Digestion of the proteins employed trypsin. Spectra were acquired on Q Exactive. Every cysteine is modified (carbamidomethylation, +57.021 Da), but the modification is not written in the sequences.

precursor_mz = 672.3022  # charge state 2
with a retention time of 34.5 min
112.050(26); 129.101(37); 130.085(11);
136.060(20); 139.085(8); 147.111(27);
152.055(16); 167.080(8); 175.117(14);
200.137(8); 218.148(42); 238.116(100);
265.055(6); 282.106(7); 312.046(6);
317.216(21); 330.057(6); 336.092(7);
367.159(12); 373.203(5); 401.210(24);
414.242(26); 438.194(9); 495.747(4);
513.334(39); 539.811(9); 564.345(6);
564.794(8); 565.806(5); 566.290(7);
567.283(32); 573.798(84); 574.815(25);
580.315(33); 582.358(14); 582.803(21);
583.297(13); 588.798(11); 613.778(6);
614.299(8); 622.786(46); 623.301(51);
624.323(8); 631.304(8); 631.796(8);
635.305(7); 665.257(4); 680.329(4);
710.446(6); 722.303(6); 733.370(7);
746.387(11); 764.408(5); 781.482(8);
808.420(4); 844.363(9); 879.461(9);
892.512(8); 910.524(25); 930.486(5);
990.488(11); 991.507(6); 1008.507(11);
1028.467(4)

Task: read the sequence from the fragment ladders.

Precursor: m/z 672.3022; charge: 2+; neutral mass: 1342.590 Da.

Reading the y ions from the C-terminus, with water plus a proton (19.018) as the start:
y1 147.111: +128.093 = K
y2 218.148: +71.037 = A
y3 317.216: +99.068 = V
y5 513.334: +196.118 = a gap that may be P + V (this step gives no order)
y6 680.329: +166.995 = S(+79.97)
y7 808.420: +128.091 = K
y8 879.461: +71.041 = A
y9 1008.507: +129.046 = E
From the end of the y ladder to the whole peptide (MH+): 335.09 = a stretch that the mass alone does not identify

Take a proton (1.007) as the start and read the b series from the N-terminus:
b(n) 265.055: +264.048 = a stretch that the mass alone does not identify
b(n) 336.092: +71.037 = A

The steps fix {264.048}AEAKS[Phospho]{196.118}VAK, where a mass stands for residues that they leave open.

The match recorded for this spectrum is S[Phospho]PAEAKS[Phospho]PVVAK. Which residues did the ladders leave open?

Gap 264.048 -> S[Phospho]P (264.051)
Gap 196.118 -> PV (196.121)
Total: 1342.593 Da calculated, 1342.590 Da from the precursor.

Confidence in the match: very high, 99%
Fragment ions:
147.111 → y1
218.148 → y2
317.216 → y3
513.334 → y5
680.329 → y6
808.420 → y7
879.461 → y8
1008.507 → y9
588.798 → y11++
265.055 → b2
336.092 → b3
129.101 → y1-H2O
130.085 → y1-NH3
200.137 → y2-H2O
582.358 → y6-H3PO4
710.446 → y7-H3PO4
781.482 → y8-H3PO4
910.524 → y9-H3PO4
990.488 → y9-H2O
495.747 → y9-H2O++
539.811 → y11-H3PO4++
167.080 → b2-H3PO4
238.116 → b3-H3PO4
367.159 → b4-H3PO4
438.194 → b5-H3PO4
566.290 → b6-H3PO4
1028.467 → b10-H3PO4